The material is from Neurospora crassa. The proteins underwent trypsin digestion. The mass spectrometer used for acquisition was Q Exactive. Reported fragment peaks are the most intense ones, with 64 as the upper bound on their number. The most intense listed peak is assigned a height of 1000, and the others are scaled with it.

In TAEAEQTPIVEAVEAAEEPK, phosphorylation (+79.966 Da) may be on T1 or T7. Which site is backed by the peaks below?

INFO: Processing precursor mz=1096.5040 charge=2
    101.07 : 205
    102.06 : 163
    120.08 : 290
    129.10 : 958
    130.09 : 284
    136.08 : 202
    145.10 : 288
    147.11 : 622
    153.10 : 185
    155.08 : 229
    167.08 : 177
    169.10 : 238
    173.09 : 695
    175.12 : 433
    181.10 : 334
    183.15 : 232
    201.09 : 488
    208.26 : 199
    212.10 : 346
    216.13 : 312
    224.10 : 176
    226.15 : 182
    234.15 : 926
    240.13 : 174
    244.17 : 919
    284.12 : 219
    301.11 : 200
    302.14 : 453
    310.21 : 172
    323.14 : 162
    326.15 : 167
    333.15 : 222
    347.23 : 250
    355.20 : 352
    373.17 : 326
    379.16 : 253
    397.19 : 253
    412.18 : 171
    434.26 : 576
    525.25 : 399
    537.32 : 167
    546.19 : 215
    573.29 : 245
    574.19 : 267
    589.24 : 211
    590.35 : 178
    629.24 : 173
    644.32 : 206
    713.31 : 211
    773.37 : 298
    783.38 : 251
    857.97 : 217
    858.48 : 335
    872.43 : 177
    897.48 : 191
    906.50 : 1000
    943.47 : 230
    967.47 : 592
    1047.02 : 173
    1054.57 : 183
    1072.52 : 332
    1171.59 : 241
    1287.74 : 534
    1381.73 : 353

The assignment to T7 agrees with b2 at 173.09, b3 at 302.14 and b4 at 373.17, while the assignment to T1 does not. It is on T7, making the peptide TAEAEQT(ph)PIVEAVEAAEEPK.

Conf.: 0.99
Ion assignments: Q immonium 101.07, E immonium 102.06, y1-H2O 129.10, y1-NH3 130.09, a2 145.10, y1 147.11, b2-H2O 155.08, b2 173.09, y2-H2O 226.15, y2 244.17, b3-H2O 284.12, b3 302.14, int. PIV 310.21, y3-H2O 355.20, b4 373.17, y5 573.29, y6 644.32, b7-H3PO4 713.31, y7 773.37, y8 872.43, y9 943.47, y10 1072.52, y11 1171.59, y13 1381.73